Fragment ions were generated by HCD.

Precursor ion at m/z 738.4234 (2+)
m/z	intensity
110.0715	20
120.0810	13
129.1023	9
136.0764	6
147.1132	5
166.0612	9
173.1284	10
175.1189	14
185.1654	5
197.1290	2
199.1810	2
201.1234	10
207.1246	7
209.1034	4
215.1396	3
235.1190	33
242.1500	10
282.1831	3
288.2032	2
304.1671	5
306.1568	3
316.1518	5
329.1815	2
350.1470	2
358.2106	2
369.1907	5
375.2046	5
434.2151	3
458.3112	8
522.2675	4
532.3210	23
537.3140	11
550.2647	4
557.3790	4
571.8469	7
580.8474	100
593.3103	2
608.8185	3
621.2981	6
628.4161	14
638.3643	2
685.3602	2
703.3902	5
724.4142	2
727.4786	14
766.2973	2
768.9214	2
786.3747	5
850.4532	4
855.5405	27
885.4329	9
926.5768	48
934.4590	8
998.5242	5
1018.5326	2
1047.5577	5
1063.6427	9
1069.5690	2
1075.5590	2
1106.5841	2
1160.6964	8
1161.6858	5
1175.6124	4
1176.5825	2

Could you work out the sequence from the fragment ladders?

Precursor at m/z 738.4234 and 2+, hence neutral mass 1474.832 Da.

y series, reading in from the C-terminus, initial value water plus a proton (19.018):
y1 175.1189: +156.1011 = R
y2 288.2032: +113.0843 = L/I
y4 458.3112: +170.1080 = tentatively A + V, or G + L/I, order unknown
y5 557.3790: +99.0678 = V
y6 628.4161: +71.0371 = A
y7 727.4786: +99.0625 = V
y8 855.5405: +128.0619 = Q
y9 926.5768: +71.0363 = A
y10 1063.6427: +137.0659 = H
y11 1160.6964: +97.0537 = P
Step from the last y ion to MH+: 315.14 = a gap that this step does not resolve

b ladder, read from the N-terminal end, beginning with a proton (1.007):
b2 201.1234: +200.1161 = tentatively L/I + S, or T + V, order unknown
b3 316.1518: +115.0284 = D
b5 550.2647: +234.1129 = tentatively A + Y, or F + S, or H + P, order unknown
b6 621.2981: +71.0334 = A
b ion 1018.5326: +397.2345 = a gap that this step does not resolve
b ion 1075.5590: +57.0264 = G
Last b -> MH+ - H2O (whole peptide): 382.27 = a gap that this step does not resolve

From b 1075.5590, y 288.2032 and the neutral mass: 113.08 = L/I

Partial sequence: (200.1161 Da)DPHAQVAVGLLR. I and L are not distinguished.

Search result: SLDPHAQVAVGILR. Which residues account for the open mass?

200.1161: SL, 200.116 by calculation
Whole peptide: calculated 1474.826 Da, measured 1474.832.

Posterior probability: 0.99
Peak identities:
- 580.8474: y11^2
- 926.5768: y9
- 235.1190: int PH
- 855.5405: y8
- 532.3210: y10^2
- 110.0715: immonium H
- 175.1189: y1
- 628.4161: y6
- 727.4786: y7
- 201.1234: b2
- 173.1284: a2
- 1063.6427: y10
- 1160.6964: y11
- 458.3112: y4
- 207.1246: int PH-28
- 621.2981: b6
- 1047.5577: a11
- 316.1518: b3
- 209.1034: int HA
- 522.2675: a5
- 550.2647: b5
- 557.3790: y5
- 306.1568: int PHA
- 434.2151: int PHAQ
- 638.3643: y12^2
- 1018.5326: b10
- 350.1470: int DPH
- 1075.5590: b11
- 288.2032: y2